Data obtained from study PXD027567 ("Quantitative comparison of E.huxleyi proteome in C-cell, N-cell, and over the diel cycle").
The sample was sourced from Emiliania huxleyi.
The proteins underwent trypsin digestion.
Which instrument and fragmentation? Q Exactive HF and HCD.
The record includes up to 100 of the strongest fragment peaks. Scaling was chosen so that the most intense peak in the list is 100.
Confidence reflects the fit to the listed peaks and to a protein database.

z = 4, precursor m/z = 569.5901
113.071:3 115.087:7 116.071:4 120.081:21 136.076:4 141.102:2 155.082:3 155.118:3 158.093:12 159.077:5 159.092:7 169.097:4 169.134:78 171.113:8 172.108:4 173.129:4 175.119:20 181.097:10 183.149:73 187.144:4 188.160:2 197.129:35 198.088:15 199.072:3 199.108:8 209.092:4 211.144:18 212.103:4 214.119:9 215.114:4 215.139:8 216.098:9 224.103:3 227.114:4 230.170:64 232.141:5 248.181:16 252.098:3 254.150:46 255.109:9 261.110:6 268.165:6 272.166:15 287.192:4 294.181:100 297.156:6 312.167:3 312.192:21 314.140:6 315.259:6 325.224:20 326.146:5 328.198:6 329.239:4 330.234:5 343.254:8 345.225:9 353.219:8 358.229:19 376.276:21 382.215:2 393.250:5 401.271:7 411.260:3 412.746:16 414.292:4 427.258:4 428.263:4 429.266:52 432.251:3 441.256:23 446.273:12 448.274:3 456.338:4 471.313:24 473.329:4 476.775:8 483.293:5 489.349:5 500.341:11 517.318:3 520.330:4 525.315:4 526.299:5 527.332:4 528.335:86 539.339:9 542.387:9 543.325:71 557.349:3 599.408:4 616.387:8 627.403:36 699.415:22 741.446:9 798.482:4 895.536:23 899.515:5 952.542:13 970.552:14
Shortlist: {"[+229.1629]-GAAVVNTGAPITVPVGVPTLGR": "high"}
Calculated monoisotopic mass: 2274.3263 Da
Share of listed intensity explained: 54%
Cleavages seen: 16 of 21
Source protein: ATP synthase subunit beta, chloroplastic (atpB, Q4G3C8)
Location: 71-92
Species: Emiliania huxleyi
Neutral mass: 2274.331 Da
Order not shown by the fragments: T7-G8, P10-V13, G16-V17
Matched peaks: y1 = 175.119; y2 = 232.141; y3 = 345.225; y4 = 446.273; y5 = 543.325; y5++ = 272.166; y7 = 699.415; y8 = 798.482; y9 = 895.536; y9++ = 448.274; b1 = 287.192; b2 = 358.229; b3 = 429.266; b4 = 528.335; b5 = 627.403; b6 = 741.446; b8 = 899.515; b9 = 970.552; y1-NH3 = 158.093; y2-NH3 = 215.114; y3-NH3 = 328.198; y4-H2O = 428.263; y5-H2O = 525.315; y5-NH3 = 526.299; b3-H2O = 411.260; b9-H2O = 952.542; a2 = 330.234; a3 = 401.271; a4 = 500.341; a5 = 599.408; internal PVG = 254.150; internal PIT-H2O = 294.181; internal PIT = 312.192; internal VPVG = 353.219; cleaved tag = 230.170